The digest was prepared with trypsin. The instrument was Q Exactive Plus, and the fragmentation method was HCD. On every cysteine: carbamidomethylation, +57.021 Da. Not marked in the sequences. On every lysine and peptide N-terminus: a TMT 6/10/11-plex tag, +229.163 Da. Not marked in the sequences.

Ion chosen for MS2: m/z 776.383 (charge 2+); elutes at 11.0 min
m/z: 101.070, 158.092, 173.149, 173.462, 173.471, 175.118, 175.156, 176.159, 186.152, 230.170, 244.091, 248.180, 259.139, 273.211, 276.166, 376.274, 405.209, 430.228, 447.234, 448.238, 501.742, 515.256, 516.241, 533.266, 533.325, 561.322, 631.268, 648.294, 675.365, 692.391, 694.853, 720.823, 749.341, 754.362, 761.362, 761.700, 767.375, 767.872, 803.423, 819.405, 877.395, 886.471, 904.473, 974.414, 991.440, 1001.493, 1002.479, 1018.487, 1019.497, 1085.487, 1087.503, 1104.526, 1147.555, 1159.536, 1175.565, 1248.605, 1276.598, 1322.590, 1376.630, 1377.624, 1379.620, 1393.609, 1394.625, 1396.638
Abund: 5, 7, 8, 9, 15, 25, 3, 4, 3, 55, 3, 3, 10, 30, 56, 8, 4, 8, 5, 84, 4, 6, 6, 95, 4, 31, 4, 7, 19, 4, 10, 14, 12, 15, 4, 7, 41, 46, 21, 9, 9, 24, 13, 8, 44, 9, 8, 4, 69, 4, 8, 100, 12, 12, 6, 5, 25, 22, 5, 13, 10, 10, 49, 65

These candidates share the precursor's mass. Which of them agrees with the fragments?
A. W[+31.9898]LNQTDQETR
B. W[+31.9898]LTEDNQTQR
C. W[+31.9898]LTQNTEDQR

A
Match counts for b and y ions: 17 for A, 7 for B and 8 for C.

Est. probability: 0.90
Labelled peaks: 101.070 immonium Q, 158.092 y1-NH3, 175.118 y1, 230.170 whole tag, 244.091 int. DQ, 259.139 y2-NH3, 276.166 y2, 405.209 y3, 448.238 b1, 515.256 y4-H2O, 516.241 y4-NH3, 533.266 y4, 533.325 a2, 561.322 b2, 631.268 y5-NH3, 648.294 y5, 675.365 b3, 749.341 y6, 767.375 parent-H2O++, 767.872 parent-NH3++, 803.423 b4, 877.395 y7, 904.473 b5, 974.414 y8-NH3, 991.440 y8, 1001.493 b6-H2O, 1002.479 b6-NH3, 1019.497 b6, 1087.503 y9-NH3, 1104.526 y9, 1147.555 b7, 1248.605 a8, 1276.598 b8